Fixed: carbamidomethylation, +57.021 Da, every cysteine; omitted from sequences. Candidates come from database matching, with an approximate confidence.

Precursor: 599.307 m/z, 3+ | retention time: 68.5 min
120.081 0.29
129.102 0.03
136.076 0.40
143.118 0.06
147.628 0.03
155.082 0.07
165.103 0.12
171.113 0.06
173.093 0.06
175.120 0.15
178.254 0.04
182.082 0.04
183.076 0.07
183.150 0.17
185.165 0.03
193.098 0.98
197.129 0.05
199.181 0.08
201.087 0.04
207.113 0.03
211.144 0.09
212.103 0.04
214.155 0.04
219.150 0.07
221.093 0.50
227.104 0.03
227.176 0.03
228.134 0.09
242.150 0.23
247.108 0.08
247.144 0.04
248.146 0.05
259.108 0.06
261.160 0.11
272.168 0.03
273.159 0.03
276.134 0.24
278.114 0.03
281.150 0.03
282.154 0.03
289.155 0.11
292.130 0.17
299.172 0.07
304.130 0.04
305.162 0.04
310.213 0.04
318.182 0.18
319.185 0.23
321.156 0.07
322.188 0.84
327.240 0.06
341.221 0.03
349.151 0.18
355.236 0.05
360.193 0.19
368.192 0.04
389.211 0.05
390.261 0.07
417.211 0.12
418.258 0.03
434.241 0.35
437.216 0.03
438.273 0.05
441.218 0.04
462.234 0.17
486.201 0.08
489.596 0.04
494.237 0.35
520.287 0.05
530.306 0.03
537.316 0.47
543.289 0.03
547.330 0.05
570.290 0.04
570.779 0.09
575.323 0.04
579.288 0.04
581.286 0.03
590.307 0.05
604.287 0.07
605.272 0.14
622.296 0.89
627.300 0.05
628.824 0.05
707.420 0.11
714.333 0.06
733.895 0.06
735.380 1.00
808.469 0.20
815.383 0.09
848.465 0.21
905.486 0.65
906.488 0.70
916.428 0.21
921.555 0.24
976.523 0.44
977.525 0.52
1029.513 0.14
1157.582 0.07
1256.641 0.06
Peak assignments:
- a2, 173.09
- y1, 175.12
- b2-H2O, 183.08
- b2, 201.09
- y3, 441.22
- y12^3+, 489.60
- y9-NH3^2+, 570.78
- y9^2+, 579.29
- y4, 627.30
- y10^2+, 628.82
- y5, 714.33
- y12^2+, 733.90
- y6, 815.38
- y7, 916.43
- y8, 1029.51
- y9, 1157.58
- y10, 1256.64
Suggested sequence: EAEPIVQITTSWHER (prob. 0.90)
Molecular formula: C79H122N22O26
Explained intensity: 9%
Taxon: Moorella thermoacetica
Order not fixed by the main ion series: E1-A2, P4-I5, H13-E14
Probable second peptide in the scan: GYAGLIQGDFR, charge 2, m/z 598.81; its peaks: b2 221.09, b3 292.13, y2 322.19, b4 349.15, y3 437.22, b5 462.23, y4 494.24, b6 575.32, y5 622.30, y6 735.38, y7 848.47, y8 905.49, y9 976.52

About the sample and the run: The biological material was derived from Moorella thermoacetica ATCC 39073. Experimental condition: strain: ATCC 39073. Peptides were produced with trypsin as the protease. Fragment spectra were generated by HCD and measured on Orbitrap Fusion Lumos.